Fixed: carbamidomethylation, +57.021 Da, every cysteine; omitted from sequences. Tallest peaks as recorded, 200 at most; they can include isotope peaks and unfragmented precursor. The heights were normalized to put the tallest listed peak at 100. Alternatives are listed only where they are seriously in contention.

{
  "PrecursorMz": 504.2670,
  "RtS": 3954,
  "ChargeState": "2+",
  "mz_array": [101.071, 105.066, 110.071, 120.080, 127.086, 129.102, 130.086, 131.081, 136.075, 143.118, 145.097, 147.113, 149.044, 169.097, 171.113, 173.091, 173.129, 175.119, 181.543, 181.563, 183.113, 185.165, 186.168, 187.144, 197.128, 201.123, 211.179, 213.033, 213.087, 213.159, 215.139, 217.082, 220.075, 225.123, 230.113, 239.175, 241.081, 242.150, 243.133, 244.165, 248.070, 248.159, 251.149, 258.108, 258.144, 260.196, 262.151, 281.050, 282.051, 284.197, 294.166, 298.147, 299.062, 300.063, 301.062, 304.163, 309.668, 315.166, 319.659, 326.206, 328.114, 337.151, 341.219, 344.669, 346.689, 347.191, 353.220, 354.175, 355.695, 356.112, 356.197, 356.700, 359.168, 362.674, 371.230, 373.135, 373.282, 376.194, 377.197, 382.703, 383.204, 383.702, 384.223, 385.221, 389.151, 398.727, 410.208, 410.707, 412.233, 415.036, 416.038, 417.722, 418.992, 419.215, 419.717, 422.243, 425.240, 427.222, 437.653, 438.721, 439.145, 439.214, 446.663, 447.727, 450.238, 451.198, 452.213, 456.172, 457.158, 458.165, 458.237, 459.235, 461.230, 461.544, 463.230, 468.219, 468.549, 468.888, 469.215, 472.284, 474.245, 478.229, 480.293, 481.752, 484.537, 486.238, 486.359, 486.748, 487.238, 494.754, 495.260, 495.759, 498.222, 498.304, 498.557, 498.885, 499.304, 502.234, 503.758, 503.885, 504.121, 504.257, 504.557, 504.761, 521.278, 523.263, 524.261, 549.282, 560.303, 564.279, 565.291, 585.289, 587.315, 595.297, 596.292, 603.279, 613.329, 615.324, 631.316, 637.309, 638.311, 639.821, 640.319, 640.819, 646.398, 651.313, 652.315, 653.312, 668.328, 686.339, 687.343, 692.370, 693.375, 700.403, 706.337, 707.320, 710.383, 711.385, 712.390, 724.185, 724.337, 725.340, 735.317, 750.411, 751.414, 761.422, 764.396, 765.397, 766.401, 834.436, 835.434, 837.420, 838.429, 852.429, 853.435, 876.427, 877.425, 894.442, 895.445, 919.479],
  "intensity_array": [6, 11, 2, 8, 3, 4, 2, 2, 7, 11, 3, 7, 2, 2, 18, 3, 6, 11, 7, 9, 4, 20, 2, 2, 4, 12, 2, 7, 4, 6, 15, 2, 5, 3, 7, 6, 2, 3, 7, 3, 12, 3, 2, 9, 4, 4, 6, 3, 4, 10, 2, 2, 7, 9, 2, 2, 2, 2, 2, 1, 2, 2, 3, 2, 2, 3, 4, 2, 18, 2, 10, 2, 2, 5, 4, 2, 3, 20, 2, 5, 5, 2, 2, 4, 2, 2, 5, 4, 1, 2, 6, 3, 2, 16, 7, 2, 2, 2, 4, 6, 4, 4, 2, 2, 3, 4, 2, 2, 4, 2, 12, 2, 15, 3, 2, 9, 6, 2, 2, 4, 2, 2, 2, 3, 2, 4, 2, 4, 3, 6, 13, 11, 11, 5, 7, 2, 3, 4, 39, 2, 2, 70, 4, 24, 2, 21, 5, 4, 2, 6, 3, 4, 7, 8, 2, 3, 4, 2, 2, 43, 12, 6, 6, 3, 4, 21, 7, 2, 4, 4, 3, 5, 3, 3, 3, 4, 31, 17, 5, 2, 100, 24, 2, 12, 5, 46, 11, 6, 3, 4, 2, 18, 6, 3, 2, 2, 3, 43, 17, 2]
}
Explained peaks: {"175.119": "y1", "262.151": "y2", "376.194": "y3", "523.263": "y4", "637.309": "y5", "724.337": "y6", "362.674": "y6^2", "837.420": "y7", "419.215": "y7^2", "894.442": "y8", "447.727": "y8^2", "171.113": "b2", "284.197": "b3", "371.230": "b4", "359.168": "y3-NH3", "410.208": "y7-H2O^2", "876.427": "y8-H2O", "438.721": "y8-H2O^2", "439.214": "y8-NH3^2", "353.220": "b4-H2O", "143.118": "a2", "495.260": "precursor-H2O^2", "173.129": "internal LS-CO", "183.113": "internal LS-H2O", "201.123": "internal LS", "258.144": "internal GLS", "315.166": "internal LSN", "120.080": "F immonium", "377.197": "y3 13C", "410.707": "y7-H2O^2 13C", "419.717": "y7^2 13C", "495.759": "precursor-H2O^2 13C", "638.311": "y5 13C", "725.340": "y6 13C", "838.429": "y7 13C", "895.445": "y8 13C"}
Top candidate: LGLSNFNSR (confidence 0.99)
Modifications: none; Formula: C43H70N14O14; Calculated mass: 1006.5196 Da; Matched intensity: 35%; Cleavages seen: 8 of 8; Protein match: Aldo-keto reductase family 1 member A1 (Akr1a1, Q9JII6); Location: 159-167; Taxon: Mus musculus; Neutral mass: 1006.519 Da; Cleavage: one end was not made by the enzyme; Residues whose order the peaks leave open: none

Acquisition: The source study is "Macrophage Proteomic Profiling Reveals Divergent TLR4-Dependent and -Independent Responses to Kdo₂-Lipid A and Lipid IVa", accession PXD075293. The sample was taken from Mus musculus. Experimental condition: strain: immortalized bone-marrow-derived macrophages (iBMDM); material: cells; genotype: wild type; treatment: Pam3CSK4 priming then transfected Kdo2-lipid A (double stimulation); time: 6 h priming then 24 h transfection. The proteins had been digested by trypsin. The fragmentation method was HCD, and the measurements were made on LTQ Orbitrap Elite.